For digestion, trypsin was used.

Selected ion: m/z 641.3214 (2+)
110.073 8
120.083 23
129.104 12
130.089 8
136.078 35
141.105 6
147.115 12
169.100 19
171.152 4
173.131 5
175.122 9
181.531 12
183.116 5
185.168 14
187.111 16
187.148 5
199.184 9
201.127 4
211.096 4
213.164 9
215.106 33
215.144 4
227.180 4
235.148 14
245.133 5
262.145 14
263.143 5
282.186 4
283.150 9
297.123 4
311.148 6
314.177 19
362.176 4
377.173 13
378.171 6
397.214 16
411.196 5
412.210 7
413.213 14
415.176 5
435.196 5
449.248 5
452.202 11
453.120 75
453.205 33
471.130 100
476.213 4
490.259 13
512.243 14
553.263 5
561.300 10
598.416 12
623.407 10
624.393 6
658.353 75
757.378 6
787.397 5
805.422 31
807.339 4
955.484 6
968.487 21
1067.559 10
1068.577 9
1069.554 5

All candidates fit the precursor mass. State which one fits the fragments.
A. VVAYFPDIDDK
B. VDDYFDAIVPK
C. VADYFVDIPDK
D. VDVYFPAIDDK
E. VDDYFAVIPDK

Answer D: VDVYFPAIDDK. How many b and y ions does each candidate match? 4 for A, 3 for B, 2 for C, 10 for D and 4 for E.

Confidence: 99%
Labelled peaks: 120.083 F immonium; 129.104 y1-H2O; 130.089 y1-NH3; 136.078 Y immonium; 147.115 y1; 187.111 a2; 215.106 b2; 262.145 y2; 282.186 int(PAI); 314.177 b3; 377.173 y3; 378.171 int(DVY); 397.214 int(PAID); 490.259 y4; 512.243 int(PAIDD); 561.300 y5; 658.353 y6; 805.422 y7; 968.487 y8; 1067.559 y9